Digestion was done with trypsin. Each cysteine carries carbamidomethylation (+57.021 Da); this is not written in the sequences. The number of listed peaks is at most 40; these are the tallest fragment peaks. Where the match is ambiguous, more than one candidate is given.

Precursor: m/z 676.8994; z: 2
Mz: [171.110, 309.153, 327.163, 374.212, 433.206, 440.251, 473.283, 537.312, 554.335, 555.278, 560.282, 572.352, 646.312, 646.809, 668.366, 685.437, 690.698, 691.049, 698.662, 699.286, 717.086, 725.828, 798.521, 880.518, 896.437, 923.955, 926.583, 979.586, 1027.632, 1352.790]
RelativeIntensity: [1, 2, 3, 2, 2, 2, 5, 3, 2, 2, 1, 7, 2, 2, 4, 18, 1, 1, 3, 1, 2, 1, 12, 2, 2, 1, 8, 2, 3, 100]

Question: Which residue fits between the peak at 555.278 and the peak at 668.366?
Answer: Measured gap 113.088 versus residue mass 113.084: a match to leucine or isoleucine (L/I).

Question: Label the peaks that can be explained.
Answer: p (1352.790) | y6 (685.437) | y7 (798.521) | y8 (926.583) | y5 (572.352) | y4 (473.283) | b6 (668.366) | y9 (1027.632) | internal PTQI (440.251) | y3 (374.212) | y10-NH3^2 (554.335) | b5 (555.278) | b8 (880.518) | b9 (979.586)

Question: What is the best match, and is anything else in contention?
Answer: IDPTQILVVAQR - very strong

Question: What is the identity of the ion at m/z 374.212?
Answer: m/z 374.212 represents y3, namely the last 3 residues (AQR), charge 1+.

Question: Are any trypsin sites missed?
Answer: No.